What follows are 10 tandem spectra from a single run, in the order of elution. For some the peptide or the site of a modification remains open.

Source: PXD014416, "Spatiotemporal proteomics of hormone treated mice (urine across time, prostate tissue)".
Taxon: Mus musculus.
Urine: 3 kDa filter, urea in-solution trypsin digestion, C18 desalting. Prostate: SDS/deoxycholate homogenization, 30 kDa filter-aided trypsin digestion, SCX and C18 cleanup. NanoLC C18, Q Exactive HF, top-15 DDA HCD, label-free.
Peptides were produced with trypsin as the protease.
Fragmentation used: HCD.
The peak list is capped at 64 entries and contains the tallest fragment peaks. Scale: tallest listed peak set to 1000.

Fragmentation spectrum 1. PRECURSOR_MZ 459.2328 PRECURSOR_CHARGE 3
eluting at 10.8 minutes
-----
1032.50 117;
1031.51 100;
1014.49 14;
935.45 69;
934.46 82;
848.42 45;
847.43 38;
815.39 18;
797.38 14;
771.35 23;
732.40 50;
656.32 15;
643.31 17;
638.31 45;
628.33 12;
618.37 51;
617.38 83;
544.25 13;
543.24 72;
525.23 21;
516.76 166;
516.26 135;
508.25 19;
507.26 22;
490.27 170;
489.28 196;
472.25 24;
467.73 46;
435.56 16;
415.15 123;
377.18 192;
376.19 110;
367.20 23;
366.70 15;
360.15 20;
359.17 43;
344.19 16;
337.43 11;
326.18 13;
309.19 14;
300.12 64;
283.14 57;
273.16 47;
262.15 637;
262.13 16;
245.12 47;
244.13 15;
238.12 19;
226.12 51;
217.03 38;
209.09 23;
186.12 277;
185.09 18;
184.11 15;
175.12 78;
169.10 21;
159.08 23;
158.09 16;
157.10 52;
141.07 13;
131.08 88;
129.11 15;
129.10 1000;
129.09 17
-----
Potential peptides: {"ASGKPSDDKLN(+0.98)SR": "90%", "ASGKPSDDKLNSR selected as M+1": "5%"}
Precursor mass error: +1.9 ppm | Matched intensity: 44% | From protein: Protein-glutamine gamma-glutamyltransferase 4 (Tgm4, Q8BZH1) | Observed mass: 1374.677 Da
Ions assigned, taking the likeliest candidate:
175.12  y1
262.15  y2
377.18  y3
490.27  y4
618.37  y5
367.20  y6 2+
848.42  y7
935.45  y8
1032.50  y9
516.76  y9 2+
435.56  y12 3+
159.08  b2
344.19  b4
643.31  b7
158.09  y1-NH3
245.12  y2-NH3
359.17  y3-H2O
360.15  y3-NH3
472.25  y4-H2O
1014.49  y9-H2O
508.25  y9-NH3 2+
141.07  b2-H2O
326.18  b4-H2O
131.08  a2
273.16  internal-SGK
300.12  internal-PSD
415.15  internal-PSDD
129.11  immonium R

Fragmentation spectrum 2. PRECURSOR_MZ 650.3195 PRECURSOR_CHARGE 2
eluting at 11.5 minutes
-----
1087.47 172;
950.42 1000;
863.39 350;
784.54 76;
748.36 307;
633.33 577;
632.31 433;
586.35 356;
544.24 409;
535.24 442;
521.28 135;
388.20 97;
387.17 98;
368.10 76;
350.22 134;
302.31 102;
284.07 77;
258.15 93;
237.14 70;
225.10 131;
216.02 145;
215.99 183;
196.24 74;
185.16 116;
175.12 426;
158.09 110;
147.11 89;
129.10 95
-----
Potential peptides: {"LVHSN(+0.98)DGTQTAR": "99%"}
Precursor mass error: +2.3 ppm | Matched intensity: 65% | From protein: Smoothelin (Smtn, Q921U8) | Observed mass: 1298.624 Da
Ions assigned:
175.12  y1
633.33  y6
748.36  y7
863.39  y8
950.42  y9
1087.47  y10
544.24  y10 2+
350.22  b3
158.09  y1-NH3
535.24  y10-H2O 2+
185.16  a2
225.10  internal-HS

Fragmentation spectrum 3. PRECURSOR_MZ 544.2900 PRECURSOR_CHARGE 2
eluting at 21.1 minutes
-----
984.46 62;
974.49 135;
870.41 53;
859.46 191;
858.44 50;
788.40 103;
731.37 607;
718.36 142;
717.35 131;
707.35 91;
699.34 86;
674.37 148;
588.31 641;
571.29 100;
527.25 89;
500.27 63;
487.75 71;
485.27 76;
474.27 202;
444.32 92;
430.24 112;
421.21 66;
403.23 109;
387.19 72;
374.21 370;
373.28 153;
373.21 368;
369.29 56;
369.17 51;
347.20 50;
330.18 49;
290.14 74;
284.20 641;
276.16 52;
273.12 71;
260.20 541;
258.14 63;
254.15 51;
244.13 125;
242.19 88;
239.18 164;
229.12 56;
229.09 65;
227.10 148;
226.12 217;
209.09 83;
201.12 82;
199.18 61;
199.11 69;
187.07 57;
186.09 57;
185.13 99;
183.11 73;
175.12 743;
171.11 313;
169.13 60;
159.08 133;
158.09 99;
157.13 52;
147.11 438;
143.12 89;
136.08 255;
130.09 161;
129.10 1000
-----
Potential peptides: {"LDKE(+14.02)NAIDR": "35%", "LDKE(+14.02)NALDR": "35%", "LDK(+14.02)ENAIDR": "15%"}
Observed mass: 1086.565 Da
Ions assigned, taking the likeliest candidate:
175.12  y1
290.14  y2
403.23  y3
474.27  y4
588.31  y5
731.37  y6
859.46  y7
430.24  y7 2+
974.49  y8
487.75  y8 2+
229.12  b2
500.27  b4
158.09  y1-NH3
273.12  y2-NH3
571.29  y5-NH3
201.12  a2

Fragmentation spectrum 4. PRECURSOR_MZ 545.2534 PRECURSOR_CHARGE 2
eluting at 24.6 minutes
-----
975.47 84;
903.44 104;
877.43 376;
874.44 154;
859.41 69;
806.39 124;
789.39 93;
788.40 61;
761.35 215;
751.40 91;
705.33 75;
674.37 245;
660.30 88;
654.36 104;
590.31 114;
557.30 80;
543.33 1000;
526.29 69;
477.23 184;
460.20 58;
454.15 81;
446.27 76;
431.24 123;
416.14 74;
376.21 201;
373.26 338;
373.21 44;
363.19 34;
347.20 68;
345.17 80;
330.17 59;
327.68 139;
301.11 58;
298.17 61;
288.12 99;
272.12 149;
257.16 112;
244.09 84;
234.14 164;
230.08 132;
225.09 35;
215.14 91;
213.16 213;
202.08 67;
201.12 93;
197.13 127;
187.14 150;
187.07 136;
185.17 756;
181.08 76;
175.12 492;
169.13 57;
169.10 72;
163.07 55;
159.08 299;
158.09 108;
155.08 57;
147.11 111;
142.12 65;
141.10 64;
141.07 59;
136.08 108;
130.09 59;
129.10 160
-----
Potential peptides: {"DANN(+0.98)MPVTAR": "95%"}
Precursor mass error: +0.2 ppm | Matched intensity: 31% | From protein: Peroxiredoxin-6 (Prdx6, Q6A0D0) | Observed mass: 1088.492 Da
Ions assigned:
175.12  y1
347.20  y3
446.27  y4
543.33  y5
674.37  y6
789.39  y7
187.07  b2
301.11  b3
416.14  b4
158.09  y1-NH3
526.29  y5-NH3
159.08  a2
298.17  internal-PVT

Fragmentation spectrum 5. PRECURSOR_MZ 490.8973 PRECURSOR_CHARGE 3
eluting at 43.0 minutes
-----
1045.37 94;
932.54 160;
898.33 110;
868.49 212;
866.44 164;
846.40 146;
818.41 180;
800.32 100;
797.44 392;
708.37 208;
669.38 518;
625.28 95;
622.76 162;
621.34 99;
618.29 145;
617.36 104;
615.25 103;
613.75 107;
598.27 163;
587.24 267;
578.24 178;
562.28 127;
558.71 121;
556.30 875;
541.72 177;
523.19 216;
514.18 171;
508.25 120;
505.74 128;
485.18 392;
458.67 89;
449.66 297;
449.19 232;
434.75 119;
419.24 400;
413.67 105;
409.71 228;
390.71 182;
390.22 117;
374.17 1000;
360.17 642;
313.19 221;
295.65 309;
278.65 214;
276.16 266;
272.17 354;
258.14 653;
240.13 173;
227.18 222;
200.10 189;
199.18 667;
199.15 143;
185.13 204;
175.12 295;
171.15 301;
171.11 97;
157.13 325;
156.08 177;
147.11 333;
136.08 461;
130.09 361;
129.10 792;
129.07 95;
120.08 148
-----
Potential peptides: {"LLAPGQEVYADEK with a calcium ion in place of two protons (+37.947 Da) (unlocalised)": "40%"}
Observed mass: 1469.670 Da
Ions assigned:
147.11  y1
276.16  y2
625.28  y5
587.24  y10 2+
622.76  y11 2+
227.18  b2
846.40  b8
129.10  y1-H2O
130.09  y1-NH3
258.14  y2-H2O
578.24  y10-H2O 2+
613.75  y11-H2O 2+
199.18  a2
818.41  a8
136.08  immonium Y

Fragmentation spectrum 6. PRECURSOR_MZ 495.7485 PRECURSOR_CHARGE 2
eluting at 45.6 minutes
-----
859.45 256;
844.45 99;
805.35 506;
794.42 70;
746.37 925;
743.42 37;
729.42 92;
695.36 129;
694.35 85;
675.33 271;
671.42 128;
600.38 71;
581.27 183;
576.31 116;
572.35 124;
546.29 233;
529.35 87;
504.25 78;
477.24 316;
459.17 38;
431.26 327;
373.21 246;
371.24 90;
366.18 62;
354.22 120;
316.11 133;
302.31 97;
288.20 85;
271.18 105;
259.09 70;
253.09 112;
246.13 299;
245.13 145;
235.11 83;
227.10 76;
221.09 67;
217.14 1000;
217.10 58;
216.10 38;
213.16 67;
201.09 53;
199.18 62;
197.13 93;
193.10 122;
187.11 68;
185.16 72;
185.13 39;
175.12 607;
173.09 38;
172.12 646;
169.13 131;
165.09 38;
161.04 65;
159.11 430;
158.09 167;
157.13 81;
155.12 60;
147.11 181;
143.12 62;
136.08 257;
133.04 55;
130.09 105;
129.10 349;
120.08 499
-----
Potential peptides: {"MLAEDE(+14.02)LR": "90%"}
Precursor mass error: -2.8 ppm | Matched intensity: 38% | Observed mass: 989.482 Da
Ions assigned:
175.12  y1
288.20  y2
431.26  y3
546.29  y4
675.33  y5
746.37  y6
859.45  y7
245.13  b2
158.09  y1-NH3
271.18  y2-NH3
217.14  a2
316.11  internal-AED
459.17  internal-AEDE(+14.02)

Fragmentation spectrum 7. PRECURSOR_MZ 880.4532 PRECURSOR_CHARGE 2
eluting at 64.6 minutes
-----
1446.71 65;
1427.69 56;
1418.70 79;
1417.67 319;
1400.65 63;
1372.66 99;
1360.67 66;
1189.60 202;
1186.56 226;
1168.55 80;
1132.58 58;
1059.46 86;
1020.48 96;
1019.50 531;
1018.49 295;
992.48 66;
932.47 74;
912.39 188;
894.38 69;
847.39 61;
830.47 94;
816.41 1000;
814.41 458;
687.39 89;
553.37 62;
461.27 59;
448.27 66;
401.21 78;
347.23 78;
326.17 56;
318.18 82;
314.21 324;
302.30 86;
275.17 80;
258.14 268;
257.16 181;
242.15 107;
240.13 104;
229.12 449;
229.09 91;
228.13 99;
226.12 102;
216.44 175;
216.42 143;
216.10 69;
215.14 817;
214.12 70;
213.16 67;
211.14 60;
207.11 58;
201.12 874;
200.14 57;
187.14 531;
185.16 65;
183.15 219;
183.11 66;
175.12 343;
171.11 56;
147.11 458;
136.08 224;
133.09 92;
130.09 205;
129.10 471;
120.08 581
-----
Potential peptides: {"TLVFLGHTN(+0.98)MEQIQK": "50%", "TLVFLGHTNMEQ(+0.98)IQK": "45%"}
From protein: Complement C1r-B subcomponent (C1rb, Q8CFG9) | Observed mass: 1758.892 Da
Ions assigned, taking the likeliest candidate:
147.11  y1
275.17  y2
992.48  y8
1186.56  y10
1446.71  y12
215.14  b2
314.21  b3
461.27  b4
1372.66  b12
129.10  y1-H2O
130.09  y1-NH3
257.16  y2-H2O
258.14  y2-NH3
1168.55  y10-H2O
187.14  a2
318.18  internal-FLG
120.08  immonium F

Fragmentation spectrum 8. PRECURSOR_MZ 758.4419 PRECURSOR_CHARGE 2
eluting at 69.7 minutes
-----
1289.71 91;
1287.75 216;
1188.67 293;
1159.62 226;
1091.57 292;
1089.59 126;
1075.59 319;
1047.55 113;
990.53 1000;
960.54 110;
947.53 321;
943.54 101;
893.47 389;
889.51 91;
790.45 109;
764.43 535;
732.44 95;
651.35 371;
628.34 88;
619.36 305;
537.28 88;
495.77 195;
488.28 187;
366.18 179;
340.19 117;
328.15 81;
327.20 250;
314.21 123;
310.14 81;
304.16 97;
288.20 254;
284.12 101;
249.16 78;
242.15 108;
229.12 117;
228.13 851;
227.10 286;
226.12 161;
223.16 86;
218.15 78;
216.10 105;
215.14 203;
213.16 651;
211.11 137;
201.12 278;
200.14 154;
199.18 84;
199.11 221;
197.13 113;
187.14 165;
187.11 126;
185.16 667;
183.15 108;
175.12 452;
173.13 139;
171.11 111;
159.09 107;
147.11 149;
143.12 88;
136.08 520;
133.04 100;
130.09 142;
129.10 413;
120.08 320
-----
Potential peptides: {"VQVIQSQLPVFTR selected as M+1": "99%"}
Matched intensity: 26% | From protein: Protein O-mannosyl-transferase TMTC3 (Tmtc3, Q8BRH0) | Observed mass: 1514.869 Da (M+1 peak)
Ions assigned:
175.12  y1
619.36  y5
732.44  y6
947.53  y8
1075.59  y9
1188.67  y10
1287.75  y11
228.13  b2
327.20  b3
211.11  b2-NH3
200.14  a2
120.08  immonium F

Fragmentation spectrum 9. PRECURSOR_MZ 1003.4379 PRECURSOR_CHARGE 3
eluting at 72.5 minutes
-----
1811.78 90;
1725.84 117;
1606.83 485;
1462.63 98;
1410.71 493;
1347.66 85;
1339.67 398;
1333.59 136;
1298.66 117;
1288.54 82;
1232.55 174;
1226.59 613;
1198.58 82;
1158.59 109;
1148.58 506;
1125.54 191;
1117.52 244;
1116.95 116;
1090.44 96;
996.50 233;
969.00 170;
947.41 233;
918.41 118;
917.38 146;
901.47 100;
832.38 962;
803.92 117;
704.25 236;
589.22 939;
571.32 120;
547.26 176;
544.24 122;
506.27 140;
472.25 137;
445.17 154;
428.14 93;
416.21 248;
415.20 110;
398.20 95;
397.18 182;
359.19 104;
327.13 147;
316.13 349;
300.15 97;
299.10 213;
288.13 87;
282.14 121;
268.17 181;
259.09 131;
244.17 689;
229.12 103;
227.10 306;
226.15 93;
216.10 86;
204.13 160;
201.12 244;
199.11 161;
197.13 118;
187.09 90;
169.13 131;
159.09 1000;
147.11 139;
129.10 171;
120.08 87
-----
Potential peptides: {"RFQDQVSGLC(+57.02)GNYNGDPADDFLTPDGK and a sodium ion in place of a proton (+21.982 Da), position not fixed by the fragments": "40%", "WEMPFDPDDTC(+57.02)KSEFYLDENRSVK": "10%"}
Observed mass: 3007.292 Da
Ions assigned, taking the likeliest candidate:
147.11  y1
204.13  y2
416.21  y4
547.26  b4
1811.78  b16
129.10  y1-H2O
1288.54  b23-NH3 2+
120.08  immonium F

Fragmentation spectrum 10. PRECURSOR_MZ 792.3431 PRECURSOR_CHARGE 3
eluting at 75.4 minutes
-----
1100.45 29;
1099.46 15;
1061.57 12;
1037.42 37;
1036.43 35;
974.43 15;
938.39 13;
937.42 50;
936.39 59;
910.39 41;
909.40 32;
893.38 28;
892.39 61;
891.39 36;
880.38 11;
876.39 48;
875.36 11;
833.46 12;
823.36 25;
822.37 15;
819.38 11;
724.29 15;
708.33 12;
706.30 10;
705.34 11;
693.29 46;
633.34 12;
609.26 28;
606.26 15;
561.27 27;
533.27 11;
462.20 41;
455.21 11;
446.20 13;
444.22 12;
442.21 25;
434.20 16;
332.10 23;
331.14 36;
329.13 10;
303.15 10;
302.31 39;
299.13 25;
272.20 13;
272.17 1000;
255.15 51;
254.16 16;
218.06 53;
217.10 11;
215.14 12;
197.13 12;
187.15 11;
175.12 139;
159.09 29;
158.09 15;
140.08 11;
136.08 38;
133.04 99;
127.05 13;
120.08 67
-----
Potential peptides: {"VPSNYFN(+0.98)SVC(+57.02)GLC(+57.02)GNFNGDPR": "75%", "VPSNYFNSVC(+57.02)GLC(+57.02)GNFNGDPR selected as M+1": "10%"}
From protein: Mucin-2 (Fcgbpl1, E9PVG8) | Observed mass: 2374.007 Da
Ions assigned, taking the likeliest candidate:
175.12  y1
272.17  y2
444.22  y4
705.34  y6
819.38  y7
876.39  y8
1036.43  y9
197.13  b2
561.27  b5
708.33  b6
823.36  b7
910.39  b8
158.09  y1-NH3
254.16  y2-H2O
255.15  y2-NH3
1037.42  y18-H2O 2+
892.39  b8-H2O
893.38  b8-NH3
533.27  a5
218.06  internal-C(+57.02)G
299.13  internal-PSN
331.14  internal-C(+57.02)GL
332.10  internal-C(+57.02)GN
462.20  internal-PSNY
609.26  internal-PSNYF
724.29  internal-PSNYFN(+0.98)
120.08  immonium F
133.04  immonium C(cam)
136.08  immonium Y